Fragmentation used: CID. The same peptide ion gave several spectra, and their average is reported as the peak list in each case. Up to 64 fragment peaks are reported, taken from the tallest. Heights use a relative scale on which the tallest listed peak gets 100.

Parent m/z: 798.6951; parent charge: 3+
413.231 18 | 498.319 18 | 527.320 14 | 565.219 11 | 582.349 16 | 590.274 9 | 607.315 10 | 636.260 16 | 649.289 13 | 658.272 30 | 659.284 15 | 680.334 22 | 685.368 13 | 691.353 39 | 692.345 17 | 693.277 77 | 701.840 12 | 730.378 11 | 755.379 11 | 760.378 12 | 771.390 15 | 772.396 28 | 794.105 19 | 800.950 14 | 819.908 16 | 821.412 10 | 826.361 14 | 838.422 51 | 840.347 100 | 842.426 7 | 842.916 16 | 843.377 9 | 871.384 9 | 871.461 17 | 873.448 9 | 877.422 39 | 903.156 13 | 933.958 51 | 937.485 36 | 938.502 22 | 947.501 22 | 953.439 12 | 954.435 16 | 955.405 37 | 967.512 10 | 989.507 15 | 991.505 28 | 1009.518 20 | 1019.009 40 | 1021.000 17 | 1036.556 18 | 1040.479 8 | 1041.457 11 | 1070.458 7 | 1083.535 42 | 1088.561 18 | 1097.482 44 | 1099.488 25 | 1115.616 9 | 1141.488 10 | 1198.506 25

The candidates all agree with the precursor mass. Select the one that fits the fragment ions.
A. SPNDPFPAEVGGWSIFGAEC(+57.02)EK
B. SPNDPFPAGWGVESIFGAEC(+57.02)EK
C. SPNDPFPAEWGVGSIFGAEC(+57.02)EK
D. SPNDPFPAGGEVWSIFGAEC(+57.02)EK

C, SPNDPFPAEWGVGSIFGAEC(+57.02)EK. b and y ion matches: 9 for A, 8 for B, 12 for C and 8 for D.

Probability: 99%
Identified fragments:
m/z 840.347: y7
m/z 693.277: y6
m/z 1097.482: y10
m/z 955.405: b9
m/z 658.272: b6
m/z 1198.506: b11
m/z 636.260: y5
m/z 659.284: b6 M+1
m/z 826.361: b8
m/z 953.439: y8
m/z 565.219: y4
m/z 1141.488: b10
m/z 590.274: y11-17^2
m/z 1040.479: y9